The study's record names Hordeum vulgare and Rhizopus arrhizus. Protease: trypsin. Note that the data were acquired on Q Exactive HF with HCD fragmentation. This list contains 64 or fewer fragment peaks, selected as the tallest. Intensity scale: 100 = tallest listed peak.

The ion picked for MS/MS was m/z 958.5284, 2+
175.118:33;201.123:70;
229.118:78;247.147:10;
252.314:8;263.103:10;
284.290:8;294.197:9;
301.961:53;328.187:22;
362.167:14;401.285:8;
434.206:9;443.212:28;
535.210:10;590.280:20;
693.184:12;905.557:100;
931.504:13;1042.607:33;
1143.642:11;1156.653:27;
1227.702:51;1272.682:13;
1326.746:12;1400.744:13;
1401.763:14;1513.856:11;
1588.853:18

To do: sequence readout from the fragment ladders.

The precursor has m/z 958.5284 and charge 2+, which gives a neutral mass of 1915.042 Da.

Stepping through the y ions from the C-terminus, beginning from water plus a proton (19.018):
y1 175.118: +156.100 = R
y3 401.285: +226.167 = possibly L/I + L/I
y 905.557: +504.272 = a stretch that the mass alone does not identify
y 1042.607: +137.050 = H
y 1156.653: +114.046 = N
y 1227.702: +71.049 = A
y 1588.853: +361.151 = a stretch that the mass alone does not identify
From the final y ion to the full peptide (MH+): 327.20 = a stretch that the mass alone does not identify

The b series is read from the N-terminus and starts from a proton (1.007):
b2 229.118: +228.111 = a gap that could be D + L/I, or E + V, or M + P
b3 328.187: +99.069 = V
b4 443.212: +115.025 = D
b5 590.280: +147.068 = F

b 590.280 plus y 1227.702 differs from the neutral mass plus two protons by 99.07 = V

The steps fix [228.111 Da]VDFVANH[504.272 Da][226.167 Da]R, where a mass stands for residues that they leave open.

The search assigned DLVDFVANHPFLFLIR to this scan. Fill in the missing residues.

DL weighs 228.111, for the gap of 228.111.
PFLF weighs 504.274, for the gap of 504.272.
LI weighs 226.168, for the gap of 226.167.
Calculated mass 1915.036 Da; observed 1915.042 Da.

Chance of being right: 0.99
Assignments: 175.12 y1; 401.29 y3; 905.56 y7; 1042.61 y8; 1156.65 y9; 1227.70 y10; 1326.75 y11; 1588.85 y13; 229.12 b2; 328.19 b3; 443.21 b4; 590.28 b5; 201.12 a2; 263.10 internal-DF; 362.17 internal-VDF